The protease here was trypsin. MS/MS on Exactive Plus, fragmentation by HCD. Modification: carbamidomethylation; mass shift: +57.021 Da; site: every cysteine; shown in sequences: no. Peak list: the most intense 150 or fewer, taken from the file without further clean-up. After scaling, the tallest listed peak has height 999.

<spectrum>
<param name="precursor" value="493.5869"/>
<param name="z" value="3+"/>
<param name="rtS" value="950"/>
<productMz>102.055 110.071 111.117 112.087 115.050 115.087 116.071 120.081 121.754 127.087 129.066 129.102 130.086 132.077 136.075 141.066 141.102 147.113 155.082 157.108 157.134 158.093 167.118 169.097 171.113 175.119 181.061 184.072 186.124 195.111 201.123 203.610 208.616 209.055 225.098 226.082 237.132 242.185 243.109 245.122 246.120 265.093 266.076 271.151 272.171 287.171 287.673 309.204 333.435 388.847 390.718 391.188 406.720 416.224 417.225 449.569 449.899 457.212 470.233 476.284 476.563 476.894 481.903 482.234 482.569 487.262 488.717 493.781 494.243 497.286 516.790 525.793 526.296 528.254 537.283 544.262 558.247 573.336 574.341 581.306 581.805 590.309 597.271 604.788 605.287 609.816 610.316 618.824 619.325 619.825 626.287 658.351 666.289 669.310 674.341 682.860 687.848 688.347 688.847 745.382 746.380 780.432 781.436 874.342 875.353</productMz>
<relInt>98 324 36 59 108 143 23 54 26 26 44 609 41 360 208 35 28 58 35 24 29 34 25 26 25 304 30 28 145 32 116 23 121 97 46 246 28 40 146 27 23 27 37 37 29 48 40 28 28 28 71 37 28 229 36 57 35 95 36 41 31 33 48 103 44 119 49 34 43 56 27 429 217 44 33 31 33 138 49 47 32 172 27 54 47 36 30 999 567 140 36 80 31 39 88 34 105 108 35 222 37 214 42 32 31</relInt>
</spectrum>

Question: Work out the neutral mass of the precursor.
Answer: Neutral mass: 1477.739 Da; formula: (m/z − 1.00728) × 3.

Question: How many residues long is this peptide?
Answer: 15 residues.

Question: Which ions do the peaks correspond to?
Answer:
- 175.119: y1
- 416.224: y4
- 208.616: y4++
- 487.262: y5
- 780.432: y8
- 390.718: y8++
- 497.286: y10++
- 525.793: y11++
- 590.309: y12++
- 618.824: y13++
- 682.860: y14++
- 243.109: b2
- 157.108: y1-H2O
- 158.093: y1-NH3
- 245.122: y2-NH3
- 470.233: y5-NH3
- 516.790: y11-H2O++
- 581.306: y12-H2O++
- 609.816: y13-H2O++
- 674.341: y14-NH3++
- 225.098: b2-H2O
- 226.082: b2-NH3
- 115.050: int GG
- 127.087: int PG-CO
- 141.102: int AP-CO
- 155.082: int PG
- 167.118: int PP-CO
- 169.097: int AP
- 171.113: int VA
- 195.111: int PP
- 271.151: int GGR
- 102.055: immonium E
- 112.087: immonium R-NH3
- 417.225: y4 isotope
- 526.296: y11++ isotope
- 581.805: y12-H2O++ isotope
- 610.316: y13-H2O++ isotope
- 619.325: y13++ isotope
- 619.825: y13++ 2nd isotope
- 781.436: y8 isotope

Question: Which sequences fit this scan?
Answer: NQGEGGRPPVAPGSR
Conf.: 99%

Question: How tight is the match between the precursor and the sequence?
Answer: We calculate m/z 493.5868, so the error is +0.2 ppm.

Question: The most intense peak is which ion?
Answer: The signal at m/z 618.824 is annotated y13++: the last 13 residues (GEGGRPPVAPGSR), charge 2+.

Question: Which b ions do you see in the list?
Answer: b2.